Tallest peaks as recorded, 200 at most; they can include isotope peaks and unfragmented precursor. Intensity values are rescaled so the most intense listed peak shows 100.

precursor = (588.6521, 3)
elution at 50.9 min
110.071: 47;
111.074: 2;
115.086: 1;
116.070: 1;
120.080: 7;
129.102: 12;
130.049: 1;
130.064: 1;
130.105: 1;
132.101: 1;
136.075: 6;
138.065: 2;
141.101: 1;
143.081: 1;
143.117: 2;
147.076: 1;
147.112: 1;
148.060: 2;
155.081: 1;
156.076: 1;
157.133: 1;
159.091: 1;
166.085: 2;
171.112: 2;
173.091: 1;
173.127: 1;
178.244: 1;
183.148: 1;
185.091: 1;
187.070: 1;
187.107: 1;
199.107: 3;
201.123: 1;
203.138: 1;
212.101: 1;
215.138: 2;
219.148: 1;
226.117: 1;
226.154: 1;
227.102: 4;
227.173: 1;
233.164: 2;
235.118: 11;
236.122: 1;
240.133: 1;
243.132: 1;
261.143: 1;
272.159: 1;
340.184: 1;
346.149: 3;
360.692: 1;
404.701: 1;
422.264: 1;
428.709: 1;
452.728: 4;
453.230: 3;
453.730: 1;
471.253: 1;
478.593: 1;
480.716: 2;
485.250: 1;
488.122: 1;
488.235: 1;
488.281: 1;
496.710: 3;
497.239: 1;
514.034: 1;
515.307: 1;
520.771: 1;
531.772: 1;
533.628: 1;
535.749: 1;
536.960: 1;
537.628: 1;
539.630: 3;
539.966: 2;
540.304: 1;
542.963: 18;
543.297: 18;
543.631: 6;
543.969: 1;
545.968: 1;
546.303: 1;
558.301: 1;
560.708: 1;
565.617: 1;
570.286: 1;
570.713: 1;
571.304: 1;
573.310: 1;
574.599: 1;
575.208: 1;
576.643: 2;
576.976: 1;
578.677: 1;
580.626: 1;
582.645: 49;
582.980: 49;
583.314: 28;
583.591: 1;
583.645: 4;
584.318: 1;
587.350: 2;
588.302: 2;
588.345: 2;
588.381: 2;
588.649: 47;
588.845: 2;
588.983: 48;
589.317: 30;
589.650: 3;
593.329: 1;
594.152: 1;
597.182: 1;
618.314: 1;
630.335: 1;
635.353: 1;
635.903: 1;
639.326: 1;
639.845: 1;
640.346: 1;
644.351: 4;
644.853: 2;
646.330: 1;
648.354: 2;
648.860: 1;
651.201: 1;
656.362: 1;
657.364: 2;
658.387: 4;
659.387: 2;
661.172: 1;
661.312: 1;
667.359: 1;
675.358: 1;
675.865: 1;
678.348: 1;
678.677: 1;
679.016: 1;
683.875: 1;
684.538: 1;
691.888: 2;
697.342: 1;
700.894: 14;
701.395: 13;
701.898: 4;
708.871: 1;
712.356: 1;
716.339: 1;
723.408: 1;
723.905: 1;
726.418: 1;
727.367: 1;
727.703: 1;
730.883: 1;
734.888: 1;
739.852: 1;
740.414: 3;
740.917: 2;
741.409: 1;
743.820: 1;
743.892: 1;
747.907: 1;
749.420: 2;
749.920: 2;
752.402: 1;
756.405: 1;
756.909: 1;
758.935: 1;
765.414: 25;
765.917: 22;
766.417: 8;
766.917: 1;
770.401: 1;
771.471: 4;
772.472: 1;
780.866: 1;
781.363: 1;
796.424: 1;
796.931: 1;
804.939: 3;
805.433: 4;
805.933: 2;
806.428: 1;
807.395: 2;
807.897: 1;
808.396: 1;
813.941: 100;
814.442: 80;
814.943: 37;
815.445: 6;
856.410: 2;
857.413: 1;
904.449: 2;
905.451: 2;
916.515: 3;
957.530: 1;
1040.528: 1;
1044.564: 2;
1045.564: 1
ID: HPELSRSGELAVRALE (confidence 99%)
PTMs: none | Error: +1.1 ppm | Matched intensity: 80% | Cleavages seen: 11 of 15 | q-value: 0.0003 | From protein: Very long-chain specific acyl-CoA dehydrogenase, mitochondrial (ACADVL, P49748) | Residues: 526-541
Annotation:
y1: 148.06
y2: 261.14
y4: 488.28
y6: 658.39
y7: 771.47
y9: 957.53
y10: 1044.56
y12^2: 644.35
y13^2: 700.89
y14^2: 765.41
y15^2: 813.94
y15^3: 542.96
b2: 235.12
b6^2: 360.69
b9^2: 497.24
b14^2: 752.40
y1-18: 130.05
y2-18: 243.13
y4-17: 471.25
y13-18^2: 691.89
y14-18^2: 756.41
y15-18^2: 804.94
y15-17^2: 805.43
b3-18: 346.15
b9-18^2: 488.24
b14-17^2: 743.89
precursor-18^3: 582.65
precursor^3: 588.65
internal-AV-28: 143.12
internal-AV: 171.11
internal-LS-28: 173.13
internal-GE: 187.07
internal-PE-28: 199.11
internal-LS: 201.12
internal-PE: 227.10
internal-PEL: 340.18
internal-PELSR: 583.31
immonium H: 110.07
immonium H 13C: 111.07
b2 13C: 236.12
y15^3 13C: 543.30
y15^3 13C2: 543.63
y15^3 13C3: 543.97
precursor-18^3 13C: 582.98
internal-PELSR 13C: 584.32
precursor^3 13C: 588.98
precursor^3 13C2: 589.32
precursor^3 13C3: 589.65
y12^2 13C: 644.85
y6 13C: 659.39
y13^2 13C: 701.40
y13^2 13C2: 701.90
y14-18^2 13C: 756.91
y14^2 13C: 765.92
y14^2 13C2: 766.42
y14^2 13C3: 766.92
y7 13C: 772.47
y15-17^2 13C: 805.93
y15-17^2 13C2: 806.43
y15^2 13C: 814.44
y15^2 13C2: 814.94
y15^2 13C3: 815.45
y10 13C: 1045.56

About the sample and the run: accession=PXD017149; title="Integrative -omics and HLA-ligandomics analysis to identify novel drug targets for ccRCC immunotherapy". The sample comes from Homo sapiens. Recorded for this sample: material: tumor tissue; clinical group: clear cell renal cell carcinoma; extract: HLA class II peptides (Tü39 and L243 immunoprecipitation). No digest: the peptides were measured without adding a protease. Instrument used: LTQ Orbitrap. Fragmentation used: HCD.